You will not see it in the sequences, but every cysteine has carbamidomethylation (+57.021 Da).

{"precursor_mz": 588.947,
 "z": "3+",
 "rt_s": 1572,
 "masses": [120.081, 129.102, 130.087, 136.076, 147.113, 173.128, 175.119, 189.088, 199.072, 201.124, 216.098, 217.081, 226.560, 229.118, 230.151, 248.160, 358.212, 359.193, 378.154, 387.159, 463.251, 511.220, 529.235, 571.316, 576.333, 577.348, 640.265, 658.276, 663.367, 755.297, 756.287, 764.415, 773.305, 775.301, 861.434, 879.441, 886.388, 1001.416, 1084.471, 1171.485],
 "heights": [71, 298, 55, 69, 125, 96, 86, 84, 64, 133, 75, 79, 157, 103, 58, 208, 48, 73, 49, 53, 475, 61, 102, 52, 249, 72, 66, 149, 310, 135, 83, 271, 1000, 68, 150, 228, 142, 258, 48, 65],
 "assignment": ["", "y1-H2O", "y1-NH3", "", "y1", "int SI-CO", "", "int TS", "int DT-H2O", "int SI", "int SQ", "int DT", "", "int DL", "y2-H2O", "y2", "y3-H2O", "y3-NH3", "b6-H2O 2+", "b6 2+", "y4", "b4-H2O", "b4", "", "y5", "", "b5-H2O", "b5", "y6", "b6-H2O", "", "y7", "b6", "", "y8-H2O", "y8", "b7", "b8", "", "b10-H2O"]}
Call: ERENEDLDTSISQTK
Reliability: 99%
Also possible: none found
Mods: none
Elemental formula: C70H117N21O32
Monoisotopic mass: 1763.8174 Da
Explained intensity: 88%
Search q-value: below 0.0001
Measured neutral mass: 1763.819 Da
Peptide ends: one end was not made by the enzyme

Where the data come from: Sample species: Fervidobacterium pennivorans DSM 9078. Recorded for this sample: strain: DSM 9078; genome: CP003260. Enzyme: trypsin. The measurements were made on Orbitrap Exploris 480.